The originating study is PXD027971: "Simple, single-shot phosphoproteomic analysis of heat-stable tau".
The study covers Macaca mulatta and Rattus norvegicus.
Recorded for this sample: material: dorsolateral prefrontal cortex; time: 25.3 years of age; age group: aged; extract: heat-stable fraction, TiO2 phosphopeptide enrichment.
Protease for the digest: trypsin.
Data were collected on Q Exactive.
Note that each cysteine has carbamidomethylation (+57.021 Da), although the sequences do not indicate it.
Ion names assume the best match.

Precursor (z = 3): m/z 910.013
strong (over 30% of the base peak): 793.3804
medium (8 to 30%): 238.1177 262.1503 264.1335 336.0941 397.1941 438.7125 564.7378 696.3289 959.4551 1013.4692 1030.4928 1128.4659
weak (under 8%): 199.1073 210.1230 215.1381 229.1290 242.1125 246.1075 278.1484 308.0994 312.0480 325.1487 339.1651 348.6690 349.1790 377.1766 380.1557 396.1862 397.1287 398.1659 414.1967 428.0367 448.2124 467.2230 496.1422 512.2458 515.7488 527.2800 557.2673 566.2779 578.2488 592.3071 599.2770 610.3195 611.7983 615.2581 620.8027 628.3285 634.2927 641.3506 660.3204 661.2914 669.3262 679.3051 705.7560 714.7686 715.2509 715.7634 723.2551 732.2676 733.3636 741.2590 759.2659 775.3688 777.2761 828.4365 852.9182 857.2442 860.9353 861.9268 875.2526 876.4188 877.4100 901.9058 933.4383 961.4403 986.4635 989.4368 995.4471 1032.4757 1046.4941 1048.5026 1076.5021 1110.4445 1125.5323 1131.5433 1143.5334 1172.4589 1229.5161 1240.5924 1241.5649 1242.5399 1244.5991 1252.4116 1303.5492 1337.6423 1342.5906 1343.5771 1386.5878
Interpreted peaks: 199.1073 = internal TP; 215.1381 = internal IT; 242.1125 = internal PGS; 246.1075 = internal GST; 262.1503 = y2; 336.0941 = internal T(ph)PG; 348.6690 = y6 2+; 349.1790 = y3; 397.1941 = y7 2+; 414.1967 = internal PGSTA; 438.7125 = y8-H3PO4 2+; 467.2230 = y9-H3PO4 2+; 496.1422 = b5-H3PO4; 512.2458 = y4; 515.7488 = y10-H3PO4 2+; 527.2800 = internal PGSTAI; 564.7378 = y10 2+; 566.2779 = y11-H3PO4 2+; 599.2770 = y5; 615.2581 = y11 2+; 679.3051 = y6-NH3; 696.3289 = y6; 775.3688 = y7-H2O; 793.3804 = y7; 875.2526 = b8-H3PO4; 876.4188 = y8-H3PO4; 933.4383 = y9-H3PO4; 1030.4928 = y10-H3PO4; 1128.4659 = y10; 1131.5433 = y11-H3PO4; 1229.5161 = y11; 1342.5906 = y12
Candidate sequences:
1) S(ph)GTS(ph)TPTT(ph)PGSTAITPGT(ph)PPSYSSR: 25%
2) SGT(ph)S(ph)TPTT(ph)PGSTAITPGT(ph)PPSYSSR: 25%
3) S(ph)GT(ph)STPTT(ph)PGSTAITPGT(ph)PPSYSSR: 10%
4) SGT(ph)S(ph)TPT(ph)TPGSTAITPGT(ph)PPSYSSR: 5%
Too few site-determining ions to place the modification firmly.
Measured neutral mass: 2727.017 Da